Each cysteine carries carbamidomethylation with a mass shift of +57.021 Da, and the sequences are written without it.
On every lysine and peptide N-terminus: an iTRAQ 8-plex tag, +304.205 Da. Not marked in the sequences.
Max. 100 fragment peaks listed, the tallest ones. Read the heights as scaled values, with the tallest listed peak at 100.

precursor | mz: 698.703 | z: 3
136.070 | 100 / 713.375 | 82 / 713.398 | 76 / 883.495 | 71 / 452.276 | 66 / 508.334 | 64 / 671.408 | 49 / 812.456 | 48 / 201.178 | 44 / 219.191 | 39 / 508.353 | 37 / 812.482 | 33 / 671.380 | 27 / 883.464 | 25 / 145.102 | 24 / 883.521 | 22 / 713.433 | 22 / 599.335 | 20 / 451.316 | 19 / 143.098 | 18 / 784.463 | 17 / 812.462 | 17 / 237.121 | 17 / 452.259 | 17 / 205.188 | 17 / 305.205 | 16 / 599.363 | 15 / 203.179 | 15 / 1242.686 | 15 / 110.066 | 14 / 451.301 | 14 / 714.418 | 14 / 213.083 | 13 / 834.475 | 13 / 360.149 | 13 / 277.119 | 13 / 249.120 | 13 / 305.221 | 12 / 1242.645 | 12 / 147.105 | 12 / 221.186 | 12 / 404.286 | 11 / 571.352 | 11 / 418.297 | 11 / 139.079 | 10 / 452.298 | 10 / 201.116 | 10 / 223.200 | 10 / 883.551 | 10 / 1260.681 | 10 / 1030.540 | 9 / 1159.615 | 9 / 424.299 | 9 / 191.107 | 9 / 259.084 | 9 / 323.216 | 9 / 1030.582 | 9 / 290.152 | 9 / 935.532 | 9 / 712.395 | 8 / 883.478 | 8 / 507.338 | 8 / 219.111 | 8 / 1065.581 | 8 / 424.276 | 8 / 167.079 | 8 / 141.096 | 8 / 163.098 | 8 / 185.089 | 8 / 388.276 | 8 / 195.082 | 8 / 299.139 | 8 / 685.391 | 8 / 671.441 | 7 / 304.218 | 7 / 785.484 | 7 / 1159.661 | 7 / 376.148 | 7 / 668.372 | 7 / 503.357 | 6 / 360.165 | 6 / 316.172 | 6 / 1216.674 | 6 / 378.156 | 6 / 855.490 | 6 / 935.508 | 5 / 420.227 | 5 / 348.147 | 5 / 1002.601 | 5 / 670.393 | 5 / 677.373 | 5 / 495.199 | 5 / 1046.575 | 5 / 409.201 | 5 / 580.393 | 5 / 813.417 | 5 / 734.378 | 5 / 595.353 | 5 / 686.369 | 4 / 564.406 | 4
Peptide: FFNVAFETYYGK 99%
Modified residues: only the fixed ones
Chemical formula: C88[13C]14H144N20[15N]2O25
Calculated mass: 2093.1083 Da
Share of listed intensity explained: 27%
Backbone bonds with an ion: 10 of 11
From protein: Subtilisin-like protease (Ahy_B04g073487, A0A444ZQI7)
Protein's organism: Arachis hypogaea
Assignments:
451.316: y1
452.276: b1
508.334: y2
571.352: a2
671.408: y3
685.391: a3
713.398: b3
812.462: b4
813.417: y11-NH3++
834.475: y4
883.495: b5
935.508: y5
1030.582: b6
1159.615: b7
1242.645: b8-H2O
1260.681: b8

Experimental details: The sample was taken from Arachis hypogaea. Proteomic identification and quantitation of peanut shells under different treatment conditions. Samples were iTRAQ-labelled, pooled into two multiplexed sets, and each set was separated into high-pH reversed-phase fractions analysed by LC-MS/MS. The sample: run type: fraction series; material: shell; extract: high-pH reversed-phase peptide fraction; itraq channels: mixed treatment conditions. The peptides result from digestion with trypsin. The measurements were made on TripleTOF 5600.